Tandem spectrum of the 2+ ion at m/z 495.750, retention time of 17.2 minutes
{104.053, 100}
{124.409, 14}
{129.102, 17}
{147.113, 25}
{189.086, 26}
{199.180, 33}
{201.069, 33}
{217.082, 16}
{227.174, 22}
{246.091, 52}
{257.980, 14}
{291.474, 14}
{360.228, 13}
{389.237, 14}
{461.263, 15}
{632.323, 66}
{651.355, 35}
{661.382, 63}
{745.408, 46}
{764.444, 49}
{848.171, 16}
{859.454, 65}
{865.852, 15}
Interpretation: MNINELEK
Est. probability: 0.99
Mods: none
Molecular formula: C41H71N11O15S
Monoisotopic mass: 989.4852 Da
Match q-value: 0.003
Organism: Eubacterium maltosivorans
Neutral mass: 989.485 Da
Peak assignments: [(104.053, "immonium M"), (632.323, "y5"), (859.454, "y7"), (246.091, "b2"), (745.408, "y6"), (147.113, "y1"), (129.102, "y1-H2O"), (389.237, "y3")]

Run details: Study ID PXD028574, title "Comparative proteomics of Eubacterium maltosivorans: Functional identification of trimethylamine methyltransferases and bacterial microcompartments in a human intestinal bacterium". Species sampled: Eubacterium maltosivorans. Conditions of this sample: material: cells; medium: basal medium with 2.5 g/L peptone and 2.5 g/L yeast extract; time: late exponential phase. Enzymatic digestion was performed using trypsin. MS2 spectra: HCD, acquired on Orbitrap Exploris 480.